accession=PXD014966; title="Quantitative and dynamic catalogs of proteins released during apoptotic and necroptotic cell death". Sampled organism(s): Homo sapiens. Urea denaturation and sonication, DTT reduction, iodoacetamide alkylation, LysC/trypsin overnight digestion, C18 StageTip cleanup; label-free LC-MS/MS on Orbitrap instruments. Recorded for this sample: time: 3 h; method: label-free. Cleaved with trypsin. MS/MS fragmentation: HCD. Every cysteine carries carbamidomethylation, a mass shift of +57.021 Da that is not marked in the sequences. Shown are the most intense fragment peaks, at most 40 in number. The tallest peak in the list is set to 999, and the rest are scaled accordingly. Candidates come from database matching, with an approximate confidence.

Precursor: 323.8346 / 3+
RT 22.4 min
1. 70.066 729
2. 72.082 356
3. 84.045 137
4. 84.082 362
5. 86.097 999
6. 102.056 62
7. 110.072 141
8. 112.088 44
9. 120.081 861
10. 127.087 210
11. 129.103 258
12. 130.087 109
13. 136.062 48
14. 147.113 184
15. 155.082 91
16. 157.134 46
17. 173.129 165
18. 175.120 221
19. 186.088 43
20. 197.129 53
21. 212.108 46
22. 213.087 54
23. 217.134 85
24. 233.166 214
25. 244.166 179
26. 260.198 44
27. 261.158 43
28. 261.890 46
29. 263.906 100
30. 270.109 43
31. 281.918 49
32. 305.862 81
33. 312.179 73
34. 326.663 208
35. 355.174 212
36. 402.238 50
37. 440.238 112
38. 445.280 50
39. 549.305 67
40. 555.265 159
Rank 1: FIGPDQHR
Estimated probability: 0.99
Alternatives: none close
Elemental formula: C43H64N14O12 | Monoisotopic mass: 968.4828 Da | Precursor error: -0.9 ppm | Explained intensity: 65% | Backbone bonds with an ion: 6 of 7 | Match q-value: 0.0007 | From protein: Small ribosomal subunit protein mS39 (PTCD3, Q96EY7) | Location: 447-454 | Species: Homo sapiens | Observed mass: 968.482 Da | Residues whose order the peaks leave open: F1-I2
Labelled peaks: immonium P = 70.07 | immonium Q-NH3 = 84.05 | immonium L/I = 86.10 | immonium H = 110.07 | immonium R-NH3 = 112.09 | immonium F = 120.08 | internal GP-CO = 127.09 | internal GP = 155.08 | y1 = 175.12 | y3-NH3++ = 212.11 | internal PD = 213.09 | a2 = 233.17 | b2 = 261.16 | internal GPD = 270.11 | y2 = 312.18 | y5++ = 326.66 | y6++ = 355.17 | y3 = 440.24 | y4 = 555.27